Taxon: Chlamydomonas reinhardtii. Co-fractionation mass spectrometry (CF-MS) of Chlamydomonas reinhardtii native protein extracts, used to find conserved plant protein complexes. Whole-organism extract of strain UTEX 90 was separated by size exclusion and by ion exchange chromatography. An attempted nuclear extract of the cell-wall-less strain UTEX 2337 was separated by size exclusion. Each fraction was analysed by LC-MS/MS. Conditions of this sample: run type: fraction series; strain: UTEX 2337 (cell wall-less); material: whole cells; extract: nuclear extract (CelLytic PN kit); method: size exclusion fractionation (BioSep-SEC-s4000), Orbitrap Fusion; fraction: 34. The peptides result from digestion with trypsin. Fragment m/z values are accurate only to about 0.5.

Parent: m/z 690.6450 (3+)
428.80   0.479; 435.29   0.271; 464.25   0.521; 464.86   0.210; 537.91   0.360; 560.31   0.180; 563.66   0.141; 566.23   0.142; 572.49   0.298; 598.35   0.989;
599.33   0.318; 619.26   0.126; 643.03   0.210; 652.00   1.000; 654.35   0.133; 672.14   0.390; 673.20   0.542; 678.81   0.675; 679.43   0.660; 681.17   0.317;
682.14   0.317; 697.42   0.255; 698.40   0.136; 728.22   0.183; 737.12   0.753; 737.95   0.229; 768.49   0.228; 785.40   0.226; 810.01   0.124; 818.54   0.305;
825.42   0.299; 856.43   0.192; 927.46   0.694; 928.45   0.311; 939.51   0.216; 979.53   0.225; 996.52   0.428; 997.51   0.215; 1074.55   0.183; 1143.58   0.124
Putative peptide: QAQQEAEAAFGNGAVYMER - very strong, 99%
Modified residues: none
Elemental formula: C87H132N26O31S
Cleavages seen: 10 of 18
Neutral mass: 2068.913 Da
Order not shown by the fragments: Q1-E7, M17-R19
Peak identities:
428.80   0.479 unassigned; 435.29   0.271 y3; 464.25   0.521 b9^2; 464.86   0.210 unassigned; 537.91   0.360 b10^2; 560.31   0.180 unassigned; 563.66   0.141 unassigned; 566.23   0.142 b11^2; 572.49   0.298 y10^2; 598.35   0.989 y4;
599.33   0.318 y4+i; 619.26   0.126 unassigned; 643.03   0.210 b13-H2O^2; 652.00   1.000 b13^2; 654.35   0.133 unassigned; 672.14   0.390 unassigned; 673.20   0.542 unassigned; 678.81   0.675 unassigned; 679.43   0.660 unassigned; 681.17   0.317 unassigned;
682.14   0.317 unassigned; 697.42   0.255 y5; 698.40   0.136 y5+i; 728.22   0.183 unassigned; 737.12   0.753 b15^2; 737.95   0.229 unassigned; 768.49   0.228 y6; 785.40   0.226 b7; 810.01   0.124 unassigned; 818.54   0.305 b16^2;
825.42   0.299 y7; 856.43   0.192 b8; 927.46   0.694 b9; 928.45   0.311 b9+i; 939.51   0.216 y8; 979.53   0.225 y9-NH3; 996.52   0.428 y9; 997.51   0.215 y9+i; 1074.55   0.183 b10; 1143.58   0.124 y10